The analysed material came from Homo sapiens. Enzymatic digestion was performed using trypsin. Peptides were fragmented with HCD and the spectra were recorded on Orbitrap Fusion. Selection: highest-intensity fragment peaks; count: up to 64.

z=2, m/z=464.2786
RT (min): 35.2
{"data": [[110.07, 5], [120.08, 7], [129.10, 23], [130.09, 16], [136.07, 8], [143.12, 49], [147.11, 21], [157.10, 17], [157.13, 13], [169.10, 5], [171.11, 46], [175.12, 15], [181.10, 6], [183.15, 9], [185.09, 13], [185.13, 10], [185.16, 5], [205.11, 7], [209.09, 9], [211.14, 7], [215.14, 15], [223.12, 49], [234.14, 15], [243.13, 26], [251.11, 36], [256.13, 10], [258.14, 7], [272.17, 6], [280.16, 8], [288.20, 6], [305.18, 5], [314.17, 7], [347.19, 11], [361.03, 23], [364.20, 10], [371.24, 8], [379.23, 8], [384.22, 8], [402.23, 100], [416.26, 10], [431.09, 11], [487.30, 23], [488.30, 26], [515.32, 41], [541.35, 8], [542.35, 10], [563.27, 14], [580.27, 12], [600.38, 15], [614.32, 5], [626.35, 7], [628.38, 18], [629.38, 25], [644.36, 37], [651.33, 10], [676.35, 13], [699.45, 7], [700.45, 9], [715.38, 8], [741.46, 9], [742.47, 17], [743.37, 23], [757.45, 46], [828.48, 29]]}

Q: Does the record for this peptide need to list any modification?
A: No, none.

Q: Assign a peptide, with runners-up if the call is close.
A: VALELPASK
P(correct): 99%

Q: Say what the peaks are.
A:
ion	m/z
y1-H2O	129.10
y1-NH3	130.09
a2	143.12
y1	147.11
internal AL-CO	157.13
internal PA	169.10
b2	171.11
internal LP-CO	183.15
internal AL	185.13
internal LP	211.14
internal LE-CO	215.14
y2	234.14
internal LE	243.13
internal PAS	256.13
y3	305.18
y6-NH3 2+	314.17
y7 2+	379.23
y4-H2O	384.22
y4	402.23
y5	515.32
y6-H2O	626.35
y6	644.36
y7	757.45
y8	828.48
Likely interfering peptide: SPLSGIPVR/2 at m/z 463.28, with y1 175.12, b2 185.09, y3 371.24, y5 541.35, y6 628.38, y7 741.46